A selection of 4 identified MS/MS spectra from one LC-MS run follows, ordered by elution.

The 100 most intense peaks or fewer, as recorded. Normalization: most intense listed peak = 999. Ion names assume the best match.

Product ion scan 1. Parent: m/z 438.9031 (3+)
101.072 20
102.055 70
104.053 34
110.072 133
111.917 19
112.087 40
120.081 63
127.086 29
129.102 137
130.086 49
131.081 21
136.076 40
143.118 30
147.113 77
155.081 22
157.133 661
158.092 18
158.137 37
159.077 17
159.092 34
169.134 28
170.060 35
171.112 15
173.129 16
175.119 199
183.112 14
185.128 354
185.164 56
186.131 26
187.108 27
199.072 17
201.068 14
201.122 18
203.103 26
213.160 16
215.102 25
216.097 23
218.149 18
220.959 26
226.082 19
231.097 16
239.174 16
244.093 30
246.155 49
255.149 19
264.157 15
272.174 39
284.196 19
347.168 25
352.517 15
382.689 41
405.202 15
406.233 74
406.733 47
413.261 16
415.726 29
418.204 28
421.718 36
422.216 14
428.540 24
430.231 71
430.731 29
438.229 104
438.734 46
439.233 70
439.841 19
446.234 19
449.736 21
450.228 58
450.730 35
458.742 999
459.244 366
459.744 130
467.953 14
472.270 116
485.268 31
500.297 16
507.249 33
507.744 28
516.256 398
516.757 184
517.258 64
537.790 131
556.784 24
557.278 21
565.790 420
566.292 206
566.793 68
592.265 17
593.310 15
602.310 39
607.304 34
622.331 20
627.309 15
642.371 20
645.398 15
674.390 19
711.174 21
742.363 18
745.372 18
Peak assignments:
Imm-Q 101.07
Imm-R-NH3 112.09
GP-CO internal 127.09
GP internal 155.08
a2 157.13
y1-NH3 158.09
a2 13C 158.14
y1 175.12
b2 185.13
LV-CO internal 185.16
b2 13C 186.13
VD-CO internal 187.11
PC internal 201.07
LV internal 213.16
VD internal 215.10
b3 284.20
y3-NH3 413.26
y7-NH3++ 421.72
y7-NH3++ 13C 422.22
y7++ 430.23
y7++ 13C 430.73
y8-H2O++ 449.74
y8-NH3++ 450.23
y8-NH3++ 13C 450.73
y8++ 458.74
y8++ 13C 459.24
y8++ 13C2 459.74
y9-H2O++ 507.25
y9-NH3++ 507.74
y9++ 516.26
y9++ 13C 516.76
y9++ 13C2 517.26
y10-H2O++ 556.78
y10-NH3++ 557.28
y10++ 565.79
y10++ 13C 566.29
y10++ 13C2 566.79
y11++ 622.33
y5-NH3 642.37
y6-NH3 745.37
Top hit: ALVDGPCTQVRR
P(correct): 99%
Mods: none
Monoisotopic mass: 1313.6874 Da
Error: +0.1 ppm
Intensity explained: 69%
Cleavages seen: 6 of 11
Source protein: Large ribosomal subunit protein eL14 (RPL14, P50914)

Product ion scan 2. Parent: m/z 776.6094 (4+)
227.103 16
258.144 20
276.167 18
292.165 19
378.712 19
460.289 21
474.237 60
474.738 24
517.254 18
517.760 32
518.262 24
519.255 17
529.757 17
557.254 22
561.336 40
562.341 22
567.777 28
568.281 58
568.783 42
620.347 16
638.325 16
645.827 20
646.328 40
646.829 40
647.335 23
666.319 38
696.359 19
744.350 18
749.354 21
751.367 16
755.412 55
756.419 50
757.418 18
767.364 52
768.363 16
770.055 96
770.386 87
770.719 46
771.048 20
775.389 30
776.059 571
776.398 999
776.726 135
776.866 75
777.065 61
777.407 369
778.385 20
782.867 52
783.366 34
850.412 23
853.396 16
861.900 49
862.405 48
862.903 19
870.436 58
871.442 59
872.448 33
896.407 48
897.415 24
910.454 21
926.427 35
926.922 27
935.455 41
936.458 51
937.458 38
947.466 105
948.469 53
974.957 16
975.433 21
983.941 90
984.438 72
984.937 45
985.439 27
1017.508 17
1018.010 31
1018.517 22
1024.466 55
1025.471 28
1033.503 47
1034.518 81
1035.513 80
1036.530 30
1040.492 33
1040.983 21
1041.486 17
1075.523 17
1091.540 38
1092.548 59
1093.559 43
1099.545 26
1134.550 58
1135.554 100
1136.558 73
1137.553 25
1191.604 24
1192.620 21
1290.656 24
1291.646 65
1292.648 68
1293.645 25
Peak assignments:
y2-NH3 258.14
b5 519.26
a6 638.33
b6 666.32
b7-H2O 749.35
b7 767.36
b7 13C 768.36
y14++ 782.87
y14++ 13C 783.37
y16-NH3++ 853.40
y16++ 861.90
y16++ 13C 862.41
y16++ 13C2 862.90
b8 896.41
b8 13C 897.42
y17++ 926.43
y17++ 13C 926.92
y18-NH3++ 975.43
y18++ 983.94
y18++ 13C 984.44
y18++ 13C2 984.94
y18++ 13C3 985.44
b9 1024.47
b9 13C 1025.47
y19++ 1040.49
Top hit: SRTSSFTEQLDEGTPNRESGDTQSFAQK
P(correct): 90%
Mods: none
Monoisotopic mass: 3102.4126 Da
Error: -1.3 ppm
Intensity explained: 16%
Cleavages seen: 9 of 27
Source protein: Golgin subfamily A member 4 (GOLGA4, Q13439)

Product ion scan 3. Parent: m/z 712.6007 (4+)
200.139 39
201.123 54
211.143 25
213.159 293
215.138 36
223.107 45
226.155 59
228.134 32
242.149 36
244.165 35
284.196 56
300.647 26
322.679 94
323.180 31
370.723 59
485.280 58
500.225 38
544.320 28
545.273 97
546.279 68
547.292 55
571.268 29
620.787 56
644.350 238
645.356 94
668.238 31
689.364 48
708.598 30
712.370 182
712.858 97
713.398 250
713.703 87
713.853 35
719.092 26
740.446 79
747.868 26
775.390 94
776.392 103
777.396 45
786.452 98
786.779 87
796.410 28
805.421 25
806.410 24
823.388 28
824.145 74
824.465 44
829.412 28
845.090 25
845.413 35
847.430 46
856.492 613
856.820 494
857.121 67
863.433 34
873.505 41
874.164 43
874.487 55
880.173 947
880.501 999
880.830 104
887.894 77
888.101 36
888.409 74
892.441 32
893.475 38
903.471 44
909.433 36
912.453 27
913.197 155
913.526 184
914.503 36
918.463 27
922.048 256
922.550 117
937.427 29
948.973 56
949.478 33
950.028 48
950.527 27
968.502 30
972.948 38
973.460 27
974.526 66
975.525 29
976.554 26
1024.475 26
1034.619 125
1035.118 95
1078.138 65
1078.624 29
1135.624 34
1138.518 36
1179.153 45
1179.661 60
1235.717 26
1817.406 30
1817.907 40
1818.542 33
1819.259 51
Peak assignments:
y5++ 322.68
y5++ 13C 323.18
b8++ 500.23
y4 547.29
b10++ 620.79
y5 644.35
y5 13C 645.36
y12++ 747.87
y6 775.39
b13++ 823.39
y20+++ 845.09
b14++ 887.89
y21+++ 888.10
y7 903.47
b15++ 937.43
b16++ 972.95
y8 974.53
y8 13C 975.53
Top hit: NAEFDRHEIQIYEEVAKMPPFQR
P(correct): 90%
Mods: none
Monoisotopic mass: 2846.3810 Da
Error: -2.6 ppm
Intensity explained: 12%
Cleavages seen: 12 of 22
Source protein: Protein PALS2 (PALS2, Q9NZW5)

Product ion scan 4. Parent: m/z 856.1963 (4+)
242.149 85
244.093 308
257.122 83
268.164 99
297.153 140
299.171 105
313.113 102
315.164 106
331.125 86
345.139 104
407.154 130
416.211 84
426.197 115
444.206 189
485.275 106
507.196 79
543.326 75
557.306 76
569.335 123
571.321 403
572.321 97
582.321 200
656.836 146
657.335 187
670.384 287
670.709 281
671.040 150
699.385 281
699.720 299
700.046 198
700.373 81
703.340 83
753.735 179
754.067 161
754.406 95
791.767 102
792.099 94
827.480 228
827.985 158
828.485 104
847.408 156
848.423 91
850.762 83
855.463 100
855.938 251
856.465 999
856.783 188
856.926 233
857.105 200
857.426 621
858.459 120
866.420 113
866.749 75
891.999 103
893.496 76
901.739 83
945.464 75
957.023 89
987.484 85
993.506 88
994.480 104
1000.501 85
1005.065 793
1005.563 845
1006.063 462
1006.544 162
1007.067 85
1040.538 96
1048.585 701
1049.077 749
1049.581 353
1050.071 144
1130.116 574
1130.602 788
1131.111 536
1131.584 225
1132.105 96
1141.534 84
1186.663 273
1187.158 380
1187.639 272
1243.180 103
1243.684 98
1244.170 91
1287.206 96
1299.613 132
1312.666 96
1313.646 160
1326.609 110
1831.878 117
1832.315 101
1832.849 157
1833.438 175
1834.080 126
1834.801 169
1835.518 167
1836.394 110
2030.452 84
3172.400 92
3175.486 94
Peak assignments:
b3-H2O 297.15
IAN internal 299.17
NES-H2O internal 313.11
b3 315.16
NES internal 331.13
TNE internal 345.14
NEY internal 407.15
a4 416.21
b4-H2O 426.20
b4 444.21
y17+++ 670.38
y6 699.39
y19+++ 753.74
y19+++ 13C 754.07
y19+++ 13C2 754.41
y14++ 827.48
y14++ 13C 827.99
y14++ 13C2 828.49
y15++ 892.00
y25+++ 993.51
y17++ 1005.07
y17++ 13C 1005.56
y17++ 13C2 1006.06
y18++ 1048.59
y19++ 1130.12
y20++ 1186.66
y20++ 13C 1187.16
y21++ 1243.18
y21++ 13C 1243.68
b11 1326.61
Top hit: VTNEYNESLLYSPEEPKILFSIREPIANR
P(correct): 90%
Mods: none
Monoisotopic mass: 3420.7565 Da
Error: -0.1 ppm
Intensity explained: 36%
Cleavages seen: 10 of 28
Source protein: NAD kinase 2, mitochondrial (NADK2, Q4G0N4)

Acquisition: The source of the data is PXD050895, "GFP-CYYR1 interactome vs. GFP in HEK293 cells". The material is from Homo sapiens. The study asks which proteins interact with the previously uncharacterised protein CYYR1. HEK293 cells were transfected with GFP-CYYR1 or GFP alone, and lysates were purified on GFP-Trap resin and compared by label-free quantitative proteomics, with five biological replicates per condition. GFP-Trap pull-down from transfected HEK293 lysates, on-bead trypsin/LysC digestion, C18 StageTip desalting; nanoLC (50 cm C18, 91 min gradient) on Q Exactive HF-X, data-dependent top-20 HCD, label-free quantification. Experimental condition: strain: HEK293; material: cell lysate; extract: GFP-Trap affinity pull-down. Enzymatic digestion was performed using trypsin. The spectra come from Q Exactive HF-X, and fragmentation was by HCD.